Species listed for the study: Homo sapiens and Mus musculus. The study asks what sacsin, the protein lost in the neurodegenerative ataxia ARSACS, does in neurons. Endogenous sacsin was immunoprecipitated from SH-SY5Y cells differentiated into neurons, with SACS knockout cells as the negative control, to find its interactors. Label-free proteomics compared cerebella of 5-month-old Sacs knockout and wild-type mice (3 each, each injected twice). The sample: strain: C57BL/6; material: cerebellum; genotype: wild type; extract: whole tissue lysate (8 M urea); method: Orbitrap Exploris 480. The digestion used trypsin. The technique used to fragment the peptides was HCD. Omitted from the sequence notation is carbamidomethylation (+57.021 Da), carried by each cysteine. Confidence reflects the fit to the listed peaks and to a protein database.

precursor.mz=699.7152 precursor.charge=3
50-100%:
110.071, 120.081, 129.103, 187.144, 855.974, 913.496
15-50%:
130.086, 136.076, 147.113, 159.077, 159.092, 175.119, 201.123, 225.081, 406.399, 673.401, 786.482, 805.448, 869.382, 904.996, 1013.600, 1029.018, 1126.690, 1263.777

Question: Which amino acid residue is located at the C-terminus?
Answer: R, arginine.

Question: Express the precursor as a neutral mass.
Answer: Using (m/z − 1.00728) × 3, the mass is 2096.124 Da.

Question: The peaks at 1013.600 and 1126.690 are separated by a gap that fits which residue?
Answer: The residue matching the gap of 113.090 is leucine or isoleucine (L/I), residue mass 113.084.

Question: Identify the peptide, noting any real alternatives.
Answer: TGIDTSSTAHLNLISNLLAR
Match confidence: firm

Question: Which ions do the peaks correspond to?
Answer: 175.119 (y1), 673.401 (y6), 786.482 (y7), 1013.600 (y9), 1126.690 (y10), 1263.777 (y11), 805.448 (y15++), 855.974 (y16++), 913.496 (y17++), 159.077 (b2), 904.996 (y17-NH3++), 201.123 (internal-IS), 110.071 (Imm-H)